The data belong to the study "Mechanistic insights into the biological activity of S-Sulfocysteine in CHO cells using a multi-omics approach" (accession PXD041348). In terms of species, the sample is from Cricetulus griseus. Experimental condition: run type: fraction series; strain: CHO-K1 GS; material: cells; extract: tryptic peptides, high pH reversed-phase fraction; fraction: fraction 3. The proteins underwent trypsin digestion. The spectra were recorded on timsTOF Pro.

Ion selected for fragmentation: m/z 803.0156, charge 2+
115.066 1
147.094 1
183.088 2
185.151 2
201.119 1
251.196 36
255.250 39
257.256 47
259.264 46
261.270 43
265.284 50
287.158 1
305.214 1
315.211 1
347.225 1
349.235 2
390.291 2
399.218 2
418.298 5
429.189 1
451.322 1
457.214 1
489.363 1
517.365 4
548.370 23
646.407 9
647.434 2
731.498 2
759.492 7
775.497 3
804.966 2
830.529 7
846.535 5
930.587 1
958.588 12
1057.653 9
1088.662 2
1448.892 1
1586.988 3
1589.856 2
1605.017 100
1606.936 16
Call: [TMTpro]-LVEIAQVPK[TMTpro] [99%]
Formula: C62[13C]14H131N13[15N]4O19; Theoretical neutral mass: 1604.0158 Da; Precursor mass error: +0.5 ppm; Share of listed intensity explained: 39%; Bond coverage: 8 of 8; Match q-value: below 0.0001; From protein: UTP--glucose-1-phosphate uridylyltransferase (UGP2, O35156); Location: 304-312
Ion assignments:
m/z 305.214: tag ion
m/z 418.298: b1
m/z 451.322: y1
m/z 517.365: b2
m/z 548.370: y2
m/z 646.407: b3
m/z 647.434: y3
m/z 731.498: a4
m/z 759.492: b4
m/z 775.497: y4
m/z 830.529: b5
m/z 846.535: y5
m/z 930.587: a6
m/z 958.588: b6
m/z 1057.653: b7
m/z 1088.662: y7
m/z 1605.017: precursor